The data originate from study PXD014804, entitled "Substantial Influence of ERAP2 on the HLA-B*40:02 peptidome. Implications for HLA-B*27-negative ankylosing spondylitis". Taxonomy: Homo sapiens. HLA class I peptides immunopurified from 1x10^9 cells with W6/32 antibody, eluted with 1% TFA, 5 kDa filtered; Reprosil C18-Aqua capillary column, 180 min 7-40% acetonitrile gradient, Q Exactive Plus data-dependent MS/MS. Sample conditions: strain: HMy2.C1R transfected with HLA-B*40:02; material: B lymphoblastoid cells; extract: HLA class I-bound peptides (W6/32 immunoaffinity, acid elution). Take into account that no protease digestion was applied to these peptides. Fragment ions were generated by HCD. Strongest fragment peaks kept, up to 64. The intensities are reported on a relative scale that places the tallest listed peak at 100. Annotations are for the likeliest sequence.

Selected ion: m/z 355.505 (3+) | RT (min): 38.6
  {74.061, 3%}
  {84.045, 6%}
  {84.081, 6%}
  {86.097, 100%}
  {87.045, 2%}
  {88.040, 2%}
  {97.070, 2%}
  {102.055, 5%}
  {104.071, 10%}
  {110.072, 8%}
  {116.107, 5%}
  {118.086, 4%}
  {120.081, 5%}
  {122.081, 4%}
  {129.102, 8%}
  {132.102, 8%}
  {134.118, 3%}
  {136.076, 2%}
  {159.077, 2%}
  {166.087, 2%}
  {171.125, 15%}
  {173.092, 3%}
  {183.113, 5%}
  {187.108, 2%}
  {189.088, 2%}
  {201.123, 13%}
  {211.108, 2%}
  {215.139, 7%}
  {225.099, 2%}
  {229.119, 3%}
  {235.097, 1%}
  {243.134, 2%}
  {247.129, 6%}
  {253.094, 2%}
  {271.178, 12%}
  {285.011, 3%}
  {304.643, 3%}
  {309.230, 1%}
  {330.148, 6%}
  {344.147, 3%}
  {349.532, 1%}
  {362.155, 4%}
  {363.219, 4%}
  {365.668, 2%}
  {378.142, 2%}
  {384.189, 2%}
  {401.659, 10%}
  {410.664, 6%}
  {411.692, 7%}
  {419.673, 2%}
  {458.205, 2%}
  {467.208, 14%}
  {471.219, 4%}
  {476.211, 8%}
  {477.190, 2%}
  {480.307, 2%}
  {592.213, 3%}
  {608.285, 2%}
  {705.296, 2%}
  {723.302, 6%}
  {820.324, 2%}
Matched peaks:
132.102 y1 +L
247.129 y2 +D
384.189 y3 +H
471.219 y4 +S
608.285 y5 +H
304.643 y5²⁺
723.302 y6 +D
362.155 y6²⁺
411.692 y7²⁺ +V
476.211 y8²⁺ +E
243.134 b2 +IE
467.208 b8²⁺
229.119 y2-H2O
705.296 y6-H2O
458.205 b8-H2O²⁺
215.139 a2
225.099 int. HS
253.094 int. DH
344.147 int. EVD
84.045 E-H2O immonium
86.097 L/I immonium
88.040 D immonium
102.055 E immonium
110.072 H immonium
Likeliest peptide: IEVDHSHDL
Posterior probability: 0.99
Alternatives: none close
Mods: none
Molecular formula: C45H69N13O17
Share of listed intensity explained: 57%
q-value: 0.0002
Protein's organism: Homo sapiens
Order taken from the database: none